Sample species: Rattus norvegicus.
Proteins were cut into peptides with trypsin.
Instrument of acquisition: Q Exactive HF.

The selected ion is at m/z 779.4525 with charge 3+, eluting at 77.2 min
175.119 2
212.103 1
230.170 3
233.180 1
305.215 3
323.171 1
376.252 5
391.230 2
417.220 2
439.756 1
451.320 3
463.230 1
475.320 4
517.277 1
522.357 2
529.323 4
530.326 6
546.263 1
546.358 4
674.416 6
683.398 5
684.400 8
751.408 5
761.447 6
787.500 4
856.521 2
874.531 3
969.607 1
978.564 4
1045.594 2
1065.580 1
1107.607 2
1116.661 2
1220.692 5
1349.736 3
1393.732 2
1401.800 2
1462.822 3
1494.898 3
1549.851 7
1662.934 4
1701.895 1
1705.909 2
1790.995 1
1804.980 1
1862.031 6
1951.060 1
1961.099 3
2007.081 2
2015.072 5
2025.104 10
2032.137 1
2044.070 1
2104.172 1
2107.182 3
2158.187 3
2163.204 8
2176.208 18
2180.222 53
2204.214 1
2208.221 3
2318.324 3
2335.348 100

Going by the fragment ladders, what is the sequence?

The precursor ion at m/z 779.4525 carries charge 3+, so its neutral mass is 2335.336 Da.

Beginning at water plus a proton (19.018), read the y ions from the C-terminus:
y1 175.119: +156.101 = R
y3 417.220: +242.101 = perhaps N + Q (order unknown)
y4 546.263: +129.043 = E
y5 978.564: +432.301 = K(+304.21)
y6 1107.607: +129.043 = E
y7 1220.692: +113.085 = L/I
y8 1349.736: +129.044 = E
y9 1462.822: +113.086 = L/I
y10 1549.851: +87.029 = S
y11 1662.934: +113.083 = L/I
y12 1790.995: +128.061 = Q
y13 1862.031: +71.036 = A
y14 1961.099: +99.068 = V
The gap from the last y ion to the whole peptide (MH+) is 375.24, which corresponds to A with the terminal +304.21

b ions, from the N-terminus, starting at a proton (1.007):
b1 376.252: +375.245 = A with the terminal +304.21
b2 475.320: +99.068 = V
b3 546.358: +71.038 = A
b4 674.416: +128.058 = Q
b5 787.500: +113.084 = L/I
b6 874.531: +87.031 = S
b8 1116.661: +242.130 = perhaps E + L/I (order unknown)

So far the sequence reads (tmtpro)-AVAQLSLELEK(tmtpro)E[gap 242.101]R, with masses in place of the unread parts. Any L could be I.

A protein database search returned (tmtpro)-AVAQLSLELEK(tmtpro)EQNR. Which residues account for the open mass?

QN weighs 242.102, for the gap of 242.101.
Total: 2335.336 Da calculated, 2335.336 Da from the precursor.

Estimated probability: 99%
Assigned peaks: 1549.85 y10; 674.42 b4; 1862.03 y13; 376.25 b1; 1220.69 y7; 1662.93 y11; 475.32 b2; 978.56 y5; 787.50 b5; 546.36 b3; 1349.74 y8; 1961.10 y14; 874.53 b6; 1462.82 y9; 305.22 intact tag; 1107.61 y6; 856.52 b6-H2O; 1116.66 b8; 417.22 y3; 175.12 y1; 1791.00 y12; 546.26 y4; 969.61 b7-H2O